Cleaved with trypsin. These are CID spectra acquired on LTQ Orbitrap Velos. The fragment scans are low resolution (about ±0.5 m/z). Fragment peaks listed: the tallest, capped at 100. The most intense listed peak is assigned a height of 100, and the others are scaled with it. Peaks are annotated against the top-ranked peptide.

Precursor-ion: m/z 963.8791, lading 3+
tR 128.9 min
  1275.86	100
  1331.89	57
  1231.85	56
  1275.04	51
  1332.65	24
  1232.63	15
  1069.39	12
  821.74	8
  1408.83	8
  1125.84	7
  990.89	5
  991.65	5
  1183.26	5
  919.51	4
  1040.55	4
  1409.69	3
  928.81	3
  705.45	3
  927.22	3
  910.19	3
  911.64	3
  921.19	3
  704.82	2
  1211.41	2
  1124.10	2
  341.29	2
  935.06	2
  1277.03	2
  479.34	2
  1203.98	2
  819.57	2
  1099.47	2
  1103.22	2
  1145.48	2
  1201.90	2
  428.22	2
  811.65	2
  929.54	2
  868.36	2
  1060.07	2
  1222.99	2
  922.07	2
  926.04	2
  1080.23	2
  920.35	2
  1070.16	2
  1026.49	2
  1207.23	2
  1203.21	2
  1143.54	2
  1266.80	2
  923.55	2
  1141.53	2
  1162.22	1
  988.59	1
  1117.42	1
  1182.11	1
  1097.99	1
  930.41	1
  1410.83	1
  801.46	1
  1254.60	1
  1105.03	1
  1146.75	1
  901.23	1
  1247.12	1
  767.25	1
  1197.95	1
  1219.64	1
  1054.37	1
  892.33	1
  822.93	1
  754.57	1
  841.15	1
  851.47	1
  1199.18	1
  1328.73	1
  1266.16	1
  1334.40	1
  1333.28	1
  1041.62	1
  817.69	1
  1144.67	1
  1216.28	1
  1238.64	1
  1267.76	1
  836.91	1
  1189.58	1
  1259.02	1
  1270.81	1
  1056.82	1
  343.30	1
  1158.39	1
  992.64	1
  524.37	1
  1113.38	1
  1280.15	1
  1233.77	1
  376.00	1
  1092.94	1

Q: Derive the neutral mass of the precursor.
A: Neutral mass = 3 × (m/z − 1.00728) = 2888.615 Da.

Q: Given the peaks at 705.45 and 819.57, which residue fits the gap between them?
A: Gap of 114.12 observed, consistent with residue mass 114.04 for asparagine (N).

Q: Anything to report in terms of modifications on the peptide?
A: Yes, this peptide has a heavy SILAC label on K19 and a heavy SILAC label on K26.

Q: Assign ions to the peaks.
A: y4 at 479.34 | y6 +PE at 705.45 | y7 +N at 819.57 | y12 at 1408.83 | y12++ at 704.82 | y18++ at 1040.55 | y19++ +G at 1069.39 | y20++ +L at 1125.84 | y21++ +D at 1183.26 | y22++ +P at 1231.85 | y22+++ at 821.74 | y23++ +S at 1275.04 | y24++ +I at 1331.89 | b3 +NLI at 341.29 | b17++ at 911.64 | y12 iso1 at 1409.69

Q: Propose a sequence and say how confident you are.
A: NLISPDLGVVFLNVPENLK[+8.0142]NPEPNIK[+8.0142]
Certainty: high, 99%

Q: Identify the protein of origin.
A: Microtubule-associated protein 1B (MAP1B, P46821), residues 348 to 373.

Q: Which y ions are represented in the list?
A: y4, y6, y7, y12, y18, y19, y20, y21, y22, y23 and y24.